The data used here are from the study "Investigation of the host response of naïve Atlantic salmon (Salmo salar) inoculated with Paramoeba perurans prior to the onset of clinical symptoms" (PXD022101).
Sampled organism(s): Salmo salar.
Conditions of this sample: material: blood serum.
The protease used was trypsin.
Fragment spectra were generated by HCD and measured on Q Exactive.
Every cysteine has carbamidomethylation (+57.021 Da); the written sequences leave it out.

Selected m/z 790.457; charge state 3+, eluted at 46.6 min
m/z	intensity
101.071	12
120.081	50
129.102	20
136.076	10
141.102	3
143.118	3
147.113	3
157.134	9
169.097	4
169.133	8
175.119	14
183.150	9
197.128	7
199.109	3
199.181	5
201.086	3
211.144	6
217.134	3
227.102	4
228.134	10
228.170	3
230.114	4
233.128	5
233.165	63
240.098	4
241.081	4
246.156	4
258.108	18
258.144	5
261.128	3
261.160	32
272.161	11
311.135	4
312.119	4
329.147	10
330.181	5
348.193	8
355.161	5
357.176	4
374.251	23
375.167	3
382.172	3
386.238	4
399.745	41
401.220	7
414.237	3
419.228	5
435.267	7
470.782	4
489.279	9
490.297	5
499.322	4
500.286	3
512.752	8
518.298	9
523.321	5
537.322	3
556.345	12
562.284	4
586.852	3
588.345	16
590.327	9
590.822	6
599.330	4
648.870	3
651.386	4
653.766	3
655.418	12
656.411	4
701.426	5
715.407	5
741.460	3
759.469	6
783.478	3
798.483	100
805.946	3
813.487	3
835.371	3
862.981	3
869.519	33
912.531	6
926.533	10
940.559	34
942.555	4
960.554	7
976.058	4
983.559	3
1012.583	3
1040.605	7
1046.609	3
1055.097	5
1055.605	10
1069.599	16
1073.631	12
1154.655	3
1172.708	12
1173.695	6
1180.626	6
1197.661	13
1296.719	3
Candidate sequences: {"FLSAVKIGSGLVQEAAPLVDKAR": "very strong, 99%"}
Modifications: none
Formula: C107H181N29O31
Theoretical neutral mass: 2368.3478 Da
Explained intensity: 77%
Cleavages seen: 18 of 22
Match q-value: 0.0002
Order not fixed by the main ion series: F1-L2, K6-I7, G8-G10
Ions assigned:
101.07	immonium Q
120.08	immonium F
141.10	internal AP-CO
169.10	internal AP
175.12	y1
183.15	internal PL-CO
201.09	internal EA
211.14	internal PL
228.13	internal VQ
228.17	internal VK
230.11	internal QE-CO
233.17	a2
240.10	internal QE-H2O
246.16	y2
258.11	internal QE
258.14	internal SAV
261.16	b2
272.16	internal LSA
311.14	internal QEA-H2O
329.15	internal QEA
330.18	b3-H2O
348.19	b3
357.18	internal VQE
374.25	y3
386.24	internal SAVK
399.75	y7 2+
401.22	b4-H2O
414.24	internal VDKA
419.23	b4
435.27	y8 2+
470.78	y9 2+
489.28	y4
500.29	b5-H2O
518.30	b5
537.32	b11 2+
586.85	b12 2+
588.35	y5
590.33	y11-H2O 2+
590.82	y11-NH3 2+
599.33	y11 2+
648.87	y12 2+
701.43	y6
715.41	b14 2+
741.46	b7-H2O
759.47	b7
798.48	y7
805.95	y16 2+
869.52	y8
926.53	y18 2+
940.56	y9
960.55	b10
976.06	y19 2+
1055.10	y21 2+
1055.61	y21 2+ isotope
1069.60	y10
1073.63	b11
1172.71	b12
1180.63	y11-NH3
1197.66	y11
1296.72	y12